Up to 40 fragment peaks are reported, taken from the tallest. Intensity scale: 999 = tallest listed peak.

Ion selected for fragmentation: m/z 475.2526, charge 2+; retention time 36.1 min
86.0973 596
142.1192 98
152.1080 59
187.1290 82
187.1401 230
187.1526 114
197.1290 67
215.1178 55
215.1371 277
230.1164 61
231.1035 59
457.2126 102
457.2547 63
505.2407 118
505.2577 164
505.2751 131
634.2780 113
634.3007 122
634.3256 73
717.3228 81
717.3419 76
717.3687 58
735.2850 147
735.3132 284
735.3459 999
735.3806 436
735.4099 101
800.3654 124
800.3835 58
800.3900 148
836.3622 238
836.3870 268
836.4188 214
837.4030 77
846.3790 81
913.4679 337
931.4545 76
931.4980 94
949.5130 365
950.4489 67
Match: LTTETQEK [99%]
Calculated monoisotopic mass: 948.4764 Da; Explained intensity: 42%; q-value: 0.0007; Species: Limosilactobacillus reuteri; Neutral mass: 948.491 Da
Fragment ions:
505.2577: y4
634.3007: y5
735.3459: y6
836.3870: y7
215.1371: b2
717.3419: y6-H2O
197.1290: b2-H2O
187.1401: a2
230.1164: int(TQ)
86.0973: immonium L/I
837.4030: y7 13C

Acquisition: The study characterizes membrane vesicles shed by Lactobacillus species and compares the protein content of purified vesicles with that of the producing cell pellets. Vesicles and pellets were harvested at 60 h from anaerobic MRS cultures in biological triplicate and analysed by shotgun proteomics. The protease used was trypsin. The measurements were made on TripleTOF 5600.